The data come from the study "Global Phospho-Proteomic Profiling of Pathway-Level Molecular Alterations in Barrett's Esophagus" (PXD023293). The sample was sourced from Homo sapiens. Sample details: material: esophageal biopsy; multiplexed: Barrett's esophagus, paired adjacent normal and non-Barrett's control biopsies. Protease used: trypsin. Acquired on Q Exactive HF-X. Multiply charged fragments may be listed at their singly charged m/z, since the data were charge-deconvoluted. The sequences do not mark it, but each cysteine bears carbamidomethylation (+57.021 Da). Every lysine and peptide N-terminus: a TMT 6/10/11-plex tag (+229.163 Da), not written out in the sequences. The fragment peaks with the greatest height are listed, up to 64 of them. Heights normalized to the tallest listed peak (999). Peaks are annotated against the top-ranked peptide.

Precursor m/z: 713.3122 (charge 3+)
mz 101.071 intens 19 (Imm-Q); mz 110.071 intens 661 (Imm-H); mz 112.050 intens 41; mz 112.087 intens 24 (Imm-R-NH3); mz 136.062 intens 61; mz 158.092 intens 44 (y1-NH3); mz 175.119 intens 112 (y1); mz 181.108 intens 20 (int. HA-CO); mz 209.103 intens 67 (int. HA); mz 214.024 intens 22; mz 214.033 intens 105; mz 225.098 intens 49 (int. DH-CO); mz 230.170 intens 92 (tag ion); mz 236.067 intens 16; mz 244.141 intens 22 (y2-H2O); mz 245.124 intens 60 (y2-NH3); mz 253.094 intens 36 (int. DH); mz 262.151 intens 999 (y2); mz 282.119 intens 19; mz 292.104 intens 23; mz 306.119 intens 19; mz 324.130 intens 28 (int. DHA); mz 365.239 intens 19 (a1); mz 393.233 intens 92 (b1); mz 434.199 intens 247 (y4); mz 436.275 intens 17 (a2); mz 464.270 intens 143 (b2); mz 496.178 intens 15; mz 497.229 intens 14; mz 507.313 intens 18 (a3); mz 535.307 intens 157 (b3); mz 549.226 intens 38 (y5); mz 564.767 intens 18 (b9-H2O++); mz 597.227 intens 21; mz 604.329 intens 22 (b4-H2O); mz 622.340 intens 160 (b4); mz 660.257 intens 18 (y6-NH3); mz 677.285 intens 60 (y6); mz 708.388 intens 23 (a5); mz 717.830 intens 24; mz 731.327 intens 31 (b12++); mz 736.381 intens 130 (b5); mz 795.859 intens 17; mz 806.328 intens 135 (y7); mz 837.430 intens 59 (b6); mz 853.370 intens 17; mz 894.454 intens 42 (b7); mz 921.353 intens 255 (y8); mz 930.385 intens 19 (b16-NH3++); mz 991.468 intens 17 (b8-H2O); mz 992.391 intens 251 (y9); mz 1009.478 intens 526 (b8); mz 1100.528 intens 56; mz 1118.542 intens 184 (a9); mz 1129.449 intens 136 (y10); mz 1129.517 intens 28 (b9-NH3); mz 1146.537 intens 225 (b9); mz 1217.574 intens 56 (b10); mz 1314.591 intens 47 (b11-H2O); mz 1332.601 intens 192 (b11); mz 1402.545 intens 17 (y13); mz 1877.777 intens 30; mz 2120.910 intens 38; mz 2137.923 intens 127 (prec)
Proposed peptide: YAASNTGDHADEQDGDSR
Confidence: 99%
Mods: only the fixed ones
Calculated monoisotopic mass: 2136.9147 Da
Matched intensity: 91%
Bonds covered: 16 of 17
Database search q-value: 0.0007
Neutral mass: 2136.915 Da